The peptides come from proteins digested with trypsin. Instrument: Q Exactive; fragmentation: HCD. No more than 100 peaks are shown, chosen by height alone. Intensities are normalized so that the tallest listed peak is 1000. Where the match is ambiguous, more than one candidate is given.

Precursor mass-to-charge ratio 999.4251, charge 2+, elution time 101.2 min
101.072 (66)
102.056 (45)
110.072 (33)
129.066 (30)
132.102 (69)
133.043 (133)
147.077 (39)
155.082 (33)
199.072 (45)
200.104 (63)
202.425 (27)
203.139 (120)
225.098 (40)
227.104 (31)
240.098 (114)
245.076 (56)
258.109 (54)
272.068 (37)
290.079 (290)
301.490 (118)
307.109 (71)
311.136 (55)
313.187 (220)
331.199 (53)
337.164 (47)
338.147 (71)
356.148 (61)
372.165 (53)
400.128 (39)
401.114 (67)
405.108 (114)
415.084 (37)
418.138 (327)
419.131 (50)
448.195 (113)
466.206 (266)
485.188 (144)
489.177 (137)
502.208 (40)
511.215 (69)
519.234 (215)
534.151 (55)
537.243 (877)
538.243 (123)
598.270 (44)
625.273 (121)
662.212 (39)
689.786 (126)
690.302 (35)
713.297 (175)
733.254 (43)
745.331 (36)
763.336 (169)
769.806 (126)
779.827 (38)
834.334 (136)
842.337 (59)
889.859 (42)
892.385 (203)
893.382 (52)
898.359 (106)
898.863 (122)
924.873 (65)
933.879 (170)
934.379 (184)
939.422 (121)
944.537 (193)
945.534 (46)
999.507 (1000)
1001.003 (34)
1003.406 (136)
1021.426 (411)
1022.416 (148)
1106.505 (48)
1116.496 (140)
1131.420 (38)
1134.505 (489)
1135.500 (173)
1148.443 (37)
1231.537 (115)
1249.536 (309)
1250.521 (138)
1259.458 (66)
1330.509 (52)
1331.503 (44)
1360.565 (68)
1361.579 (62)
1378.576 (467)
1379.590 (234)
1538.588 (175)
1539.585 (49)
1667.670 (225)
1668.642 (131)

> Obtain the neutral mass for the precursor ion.
Result 1996.836 Da; calc: (m/z − 1.00728) × 2.

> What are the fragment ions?
* 101.072 = Imm-Q
* 102.056 = a1
* 110.072 = Imm-H
* 129.066 = int. GA
* 132.102 = y1
* 133.043 = Imm-C(cam)
* 200.104 = int. QA
* 203.139 = y2
* 227.104 = int. PE
* 240.098 = int. EQ-H2O
* 245.076 = int. DE
* 258.109 = int. EQ
* 272.068 = int. EC(cam)-H2O
* 290.079 = int. EC(cam)
* 313.187 = y3-H2O
* 331.199 = y3
* 337.164 = int. AHGA
* 338.147 = b3
* 356.148 = int. PEE
* 400.128 = int. C(cam)EQ-H2O
* 405.108 = int. DEC(cam)
* 418.138 = int. C(cam)EQ
* 448.195 = b5-H2O
* 466.206 = b5
* 485.188 = int. PEEE
* 489.177 = int. C(cam)EQA
* 502.208 = b10-H2O^2
* 511.215 = b10^2
* 519.234 = b6-H2O
* 534.151 = int. DEC(cam)E
* 537.243 = b6
* 538.243 = b6 M+1
* 598.270 = int. PEEEL
* 625.273 = b12^2
* 689.786 = b13^2
* 713.297 = int. PEEELD
* 745.331 = b8-H2O
* 763.336 = b8
* 769.806 = b14^2
* 834.334 = b15^2
* 889.859 = b16-NH3^2
* 892.385 = b9
* 893.382 = b9 M+1
* 898.359 = b16^2
* 898.863 = b16^2 M+1
* 924.873 = b17-H2O^2
* 933.879 = b17^2
* 934.379 = b17^2 M+1
* 1003.406 = b10-H2O
* 1021.426 = b10
* 1116.496 = b11-H2O
* 1134.505 = b11
* 1135.500 = b11 M+1
* 1231.537 = b12-H2O
* 1249.536 = b12
* 1360.565 = b13-H2O
* 1361.579 = b13-H2O M+1
* 1378.576 = b13
* 1379.590 = b13 M+1
* 1667.670 = b15

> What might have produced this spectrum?
EAHGAAPEEELDEC(cam)EQAL
Assignment confidence: very strong, 99%

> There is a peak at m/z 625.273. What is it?
At m/z 625.273 the ion is b12^2, which denotes the first 12 residues (EAHGAAPEEELD), charge 2+.